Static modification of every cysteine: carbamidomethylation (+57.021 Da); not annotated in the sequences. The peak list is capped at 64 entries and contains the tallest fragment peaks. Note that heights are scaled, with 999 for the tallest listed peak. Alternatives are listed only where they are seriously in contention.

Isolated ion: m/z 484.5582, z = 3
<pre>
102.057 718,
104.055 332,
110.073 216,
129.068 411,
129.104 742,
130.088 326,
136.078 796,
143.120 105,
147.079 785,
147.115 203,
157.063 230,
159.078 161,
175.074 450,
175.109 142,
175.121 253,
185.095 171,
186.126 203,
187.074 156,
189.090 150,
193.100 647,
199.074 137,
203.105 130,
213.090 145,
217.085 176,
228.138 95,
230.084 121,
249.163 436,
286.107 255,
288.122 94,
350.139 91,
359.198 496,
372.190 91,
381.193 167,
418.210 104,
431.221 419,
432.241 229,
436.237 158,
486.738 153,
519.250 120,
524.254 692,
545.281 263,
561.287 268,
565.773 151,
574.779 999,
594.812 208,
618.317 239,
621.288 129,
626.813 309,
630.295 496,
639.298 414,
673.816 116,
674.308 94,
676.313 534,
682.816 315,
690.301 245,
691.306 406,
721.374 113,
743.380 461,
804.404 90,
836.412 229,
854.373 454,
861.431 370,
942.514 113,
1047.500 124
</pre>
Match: SSETGEGKDEAWR
Confidence: 99%
Formula: C59H90N18O25; Calculated monoisotopic mass: 1450.6325 Da; Backbone bonds with an ion: 10 of 12; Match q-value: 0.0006; Precursor neutral mass: 1450.653 Da; Termini: one end was not made by the enzyme; Stretches of unproven order: G5-E6, A11-W12
Annotation: y(1) at 175.121; y(3) at 432.241; y(4) at 561.287; y(5) at 676.313; y(6) at 804.404; y(7) at 861.431; y(7)++ at 431.221; y(9) at 1047.500; y(9)++ at 524.254; y(10)++ at 574.779; y(11)++ at 639.298; y(12)++ at 682.816; b(2) at 175.074; y(8)-H2O++ at 486.738; y(10)-H2O++ at 565.773; y(11)-H2O++ at 630.295; y(12)-H2O++ at 673.816; y(12)-NH3++ at 674.308; b(2)-H2O at 157.063; b(3)-H2O at 286.107; a(2) at 147.079; internal ETG at 288.122; internal GEGK at 372.190; immonium E at 102.057

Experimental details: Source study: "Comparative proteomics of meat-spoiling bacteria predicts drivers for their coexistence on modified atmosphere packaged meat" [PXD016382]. Sample conditions: material: bacterial cells; medium: meat simulation medium; time: exponential growth phase. Digest: trypsin. Note that the data were acquired on Q Exactive HF-X with HCD fragmentation.